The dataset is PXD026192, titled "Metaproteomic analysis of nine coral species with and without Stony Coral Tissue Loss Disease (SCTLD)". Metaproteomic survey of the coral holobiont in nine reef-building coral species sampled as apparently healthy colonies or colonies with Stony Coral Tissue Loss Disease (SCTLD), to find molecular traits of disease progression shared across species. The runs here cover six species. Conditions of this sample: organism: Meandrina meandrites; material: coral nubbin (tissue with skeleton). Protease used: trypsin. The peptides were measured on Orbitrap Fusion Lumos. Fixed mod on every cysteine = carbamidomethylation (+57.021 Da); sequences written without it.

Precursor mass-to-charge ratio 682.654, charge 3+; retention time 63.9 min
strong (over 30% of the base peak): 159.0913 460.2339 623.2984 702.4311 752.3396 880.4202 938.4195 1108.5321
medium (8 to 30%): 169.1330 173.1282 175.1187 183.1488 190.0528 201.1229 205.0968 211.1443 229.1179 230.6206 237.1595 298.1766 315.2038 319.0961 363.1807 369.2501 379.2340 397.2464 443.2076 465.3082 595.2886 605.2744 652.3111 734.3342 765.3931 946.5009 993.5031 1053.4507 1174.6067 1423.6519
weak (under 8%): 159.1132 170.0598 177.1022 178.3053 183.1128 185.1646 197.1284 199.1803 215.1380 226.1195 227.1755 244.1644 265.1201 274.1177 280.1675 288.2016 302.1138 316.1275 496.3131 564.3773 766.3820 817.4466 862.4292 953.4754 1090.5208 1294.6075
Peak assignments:
mz,ion
175.1187,y(1)+ +R
363.1807,y(3)+ +GM
460.2339,y(4)+ +P
230.6206,y(4)++
623.2984,y(5)+ +Y
752.3396,y(6)+ +E
938.4195,y(7)+ +W
1053.4507,y(8)+ +D
595.2886,b(5)+
652.3111,b(6)+ +G
765.3931,b(7)+ +L
880.4202,b(8)+ +D
993.5031,b(9)+ +L
1108.5321,b(10)+ +D
1294.6075,b(11)+ +W
1423.6519,b(12)+ +E
443.2076,y(4)-NH3+
734.3342,y(6)-H2O+
1090.5208,b(10)-H2O+
177.1022,int FG-CO
201.1229,int LD-CO
205.0968,int FG
229.1179,int LD
274.1177,int DW-CO
302.1138,int DW
316.1275,int WE
159.0913,Imm-W
Best candidate: KFGFDGLDLDWEYPGMR
Assignment confidence: 99%
Modified residues: none | Elemental formula: C95H132N22O27S | Share of listed intensity explained: 66% | Bond coverage: 11 of 16 | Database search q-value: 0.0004